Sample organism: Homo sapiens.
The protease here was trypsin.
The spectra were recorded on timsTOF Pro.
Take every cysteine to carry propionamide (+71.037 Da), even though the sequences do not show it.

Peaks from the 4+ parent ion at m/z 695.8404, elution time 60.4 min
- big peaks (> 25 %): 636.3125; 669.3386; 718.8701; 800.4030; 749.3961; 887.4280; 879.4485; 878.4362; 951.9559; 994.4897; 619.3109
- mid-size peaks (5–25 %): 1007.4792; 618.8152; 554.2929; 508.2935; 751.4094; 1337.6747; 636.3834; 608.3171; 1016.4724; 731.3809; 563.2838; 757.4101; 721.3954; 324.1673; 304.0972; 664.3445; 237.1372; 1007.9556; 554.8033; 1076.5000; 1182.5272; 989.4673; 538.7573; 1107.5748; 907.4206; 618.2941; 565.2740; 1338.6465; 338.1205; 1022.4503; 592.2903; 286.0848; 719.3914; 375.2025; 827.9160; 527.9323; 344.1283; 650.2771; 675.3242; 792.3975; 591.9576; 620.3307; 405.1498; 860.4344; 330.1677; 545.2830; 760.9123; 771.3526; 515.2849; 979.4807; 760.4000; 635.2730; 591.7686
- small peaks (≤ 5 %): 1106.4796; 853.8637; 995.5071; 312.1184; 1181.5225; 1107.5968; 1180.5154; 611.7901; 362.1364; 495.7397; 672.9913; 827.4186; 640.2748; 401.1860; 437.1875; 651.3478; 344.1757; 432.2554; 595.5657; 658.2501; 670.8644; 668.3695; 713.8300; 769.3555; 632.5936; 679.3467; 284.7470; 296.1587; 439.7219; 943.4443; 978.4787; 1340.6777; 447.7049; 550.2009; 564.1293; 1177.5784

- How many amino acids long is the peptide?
  24 amino acid residues.

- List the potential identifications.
  1) VHSPSGALEECYVTEIDQDKYAVR [99%]

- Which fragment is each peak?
  b7 = 636.3125 | y11(2+) = 669.3386 | y12(2+) = 718.8701 | y13(2+) = 800.4030 | b8 = 749.3961 | y14(2+) = 887.4280 | b9 = 878.4362 | y15(2+) = 951.9559 | y8 = 994.4897 | b10 = 1007.4792 | y10(2+) = 618.8152 | y9(2+) = 554.2929 | y4 = 508.2935 | y6 = 751.4094 | y11 = 1337.6747 | y5 = 636.3834 | a7 = 608.3171 | y16(2+) = 1016.4724 | b8-18 = 731.3809 | a8 = 721.3954 | b3 = 324.1673 | internal-EC = 304.0972 | b2 = 237.1372 | y16-17(2+) = 1007.9556 | b10-18 = 989.4673 | y9 = 1107.5748 | b7-18 = 618.2941 | b6 = 565.2740 | y14(3+) M+1 = 592.2903 | internal-EC-18 = 286.0848 | b8(2+) = 375.2025 | y14(3+) = 591.9576 | b9-18 = 860.4344 | internal-VTE = 330.1677 | y9-18(2+) = 545.2830 | a10 = 979.4807 | b11 = 1181.5225 | internal-CYV = 437.1875 | b9(2+) = 439.7219 | y15-17(2+) = 943.4443
Likely interfering peptide: KEDLISAFGTDDQTEICK, charge 3, m/z 695.33; its peaks: y4 = 563.2838 | b7 = 757.4101 | y6 = 792.3975 | y7 = 907.4206 | y8 = 1022.4503 | b11 = 1177.5784 | y10 = 1180.5154